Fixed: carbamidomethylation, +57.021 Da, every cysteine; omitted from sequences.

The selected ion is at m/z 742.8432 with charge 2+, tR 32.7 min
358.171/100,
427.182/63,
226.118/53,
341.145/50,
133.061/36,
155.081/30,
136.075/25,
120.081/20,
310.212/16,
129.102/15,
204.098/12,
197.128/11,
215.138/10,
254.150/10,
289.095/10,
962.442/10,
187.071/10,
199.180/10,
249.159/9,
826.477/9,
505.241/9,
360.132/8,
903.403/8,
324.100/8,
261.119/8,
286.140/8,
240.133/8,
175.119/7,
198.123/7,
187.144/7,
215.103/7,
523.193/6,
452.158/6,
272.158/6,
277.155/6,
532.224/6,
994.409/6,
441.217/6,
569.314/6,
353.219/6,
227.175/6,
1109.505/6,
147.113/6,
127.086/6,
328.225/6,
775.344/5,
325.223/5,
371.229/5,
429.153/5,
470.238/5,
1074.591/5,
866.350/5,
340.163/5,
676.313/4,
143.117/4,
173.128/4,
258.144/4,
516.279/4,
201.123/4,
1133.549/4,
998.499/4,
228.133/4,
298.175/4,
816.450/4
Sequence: LGTVYCQASFPGAN (0.99)
Modifications: only the fixed ones
Precursor mass error: -3.2 ppm
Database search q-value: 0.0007
From protein: Glucocorticoid receptor (NR3C1, P04150)
Residues: 297-310
Organism: Homo sapiens
Neutral mass: 1483.672 Da
Specificity: one end was not made by the enzyme
Order not fixed by the main ion series: L1-T3, Y5-S9
Ions assigned:
y4: 358.171
int. PGA: 226.118
y4-NH3: 341.145
y1: 133.061
int. PG: 155.081
imm(Y): 136.075
imm(F): 120.081
y2: 204.098
b3-H2O: 254.150
int. CQ: 289.095
b9-H2O: 962.442
y2-NH3: 187.071
y5: 505.241
int. CQA: 360.132
int. YC: 324.100
y3: 261.119
int. GTV-H2O: 240.133
int. YCQA: 523.193
int. YCQ: 452.158
b3: 272.158
b4-H2O: 353.219
b10-H2O: 1109.505
int. PG-CO: 127.086
b4: 371.229
y4-H2O: 340.163
b6-H2O: 676.313
a2: 143.117
int. TV-CO: 173.128
int. GTV: 258.144
b5-H2O: 516.279
int. TV: 201.123

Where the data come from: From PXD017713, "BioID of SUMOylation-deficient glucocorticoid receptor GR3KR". Taxonomy: Homo sapiens. BioID proximity labelling was used to assess how SUMOylation of the glucocorticoid receptor affects its protein-protein interactions. HEK293 Flp-In T-REx cells expressing a BirA*-fused SUMOylation-deficient GR mutant (K277,293,703R) were treated with dexamethasone or ethanol vehicle together with biotin, in triplicate. Recorded for this sample: strain: Flp-In 293 T-REx; material: cells; genotype: BirA*-GR3KR SUMOylation-deficient glucocorticoid receptor (K277,293,703R), tetracycline-inducible; treatment: dexamethasone; time: 6 h; extract: Strep-Tactin biotin pull-down. Enzymatic digestion was performed using trypsin. Data were collected with HCD fragmentation on LTQ Orbitrap Elite.